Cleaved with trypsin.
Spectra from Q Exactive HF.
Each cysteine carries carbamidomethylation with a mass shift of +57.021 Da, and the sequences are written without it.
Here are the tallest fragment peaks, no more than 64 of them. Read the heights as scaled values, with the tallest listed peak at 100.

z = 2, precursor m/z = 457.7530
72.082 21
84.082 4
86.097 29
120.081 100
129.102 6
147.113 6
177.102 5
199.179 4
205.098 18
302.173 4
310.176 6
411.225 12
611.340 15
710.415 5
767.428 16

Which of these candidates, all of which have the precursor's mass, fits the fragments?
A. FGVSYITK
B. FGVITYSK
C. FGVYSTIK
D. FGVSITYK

D fits best. Counting the matched b and y ions gives 5 for A, 5 for B, 5 for C and 7 for D.

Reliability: firm
Fragment annotation: 72.082: Imm-V, 84.082: Imm-K-NH3, 86.097: Imm-L/I, 120.081: Imm-F, 129.102: y1-H2O, 147.113: y1, 177.102: a2, 205.098: b2, 302.173: internal SIT, 310.176: y2, 411.225: y3, 611.340: y5, 710.415: y6, 767.428: y7